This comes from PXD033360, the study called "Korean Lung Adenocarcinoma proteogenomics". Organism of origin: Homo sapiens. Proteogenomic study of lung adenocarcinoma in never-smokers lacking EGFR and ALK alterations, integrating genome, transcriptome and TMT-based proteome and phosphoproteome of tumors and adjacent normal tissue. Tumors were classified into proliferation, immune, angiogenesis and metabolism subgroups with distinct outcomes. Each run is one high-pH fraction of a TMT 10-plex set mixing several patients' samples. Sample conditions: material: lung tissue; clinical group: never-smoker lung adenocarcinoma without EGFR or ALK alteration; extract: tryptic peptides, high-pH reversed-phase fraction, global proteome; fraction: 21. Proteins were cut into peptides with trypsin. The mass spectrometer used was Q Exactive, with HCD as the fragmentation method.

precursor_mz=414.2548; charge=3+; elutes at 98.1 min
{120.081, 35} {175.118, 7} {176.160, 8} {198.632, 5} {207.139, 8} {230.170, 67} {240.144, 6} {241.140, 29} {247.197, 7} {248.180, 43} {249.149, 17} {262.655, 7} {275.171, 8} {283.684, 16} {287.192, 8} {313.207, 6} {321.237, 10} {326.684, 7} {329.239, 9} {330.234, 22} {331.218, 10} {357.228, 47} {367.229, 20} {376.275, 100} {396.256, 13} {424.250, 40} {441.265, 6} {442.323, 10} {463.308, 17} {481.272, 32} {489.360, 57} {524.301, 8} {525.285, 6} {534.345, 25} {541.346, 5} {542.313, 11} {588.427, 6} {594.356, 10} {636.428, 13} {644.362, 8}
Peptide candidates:
1. (+229.16)-HGGIRDK(+229.16): 95%
Chemical formula: C48[13C]8H95N15[15N]2O14
Calculated monoisotopic mass: 1239.7453 Da
Matched intensity: 40%
Bonds covered: 5 of 6
Measured neutral mass: 1239.743 Da
Order taken from the database: R5-D6
Ions assigned: 376.275 -> y1, 367.229 -> b1, 424.250 -> b2, 481.272 -> b3, 241.140 -> b3++, 594.356 -> b4, 396.256 -> a2, 230.170 -> cleaved tag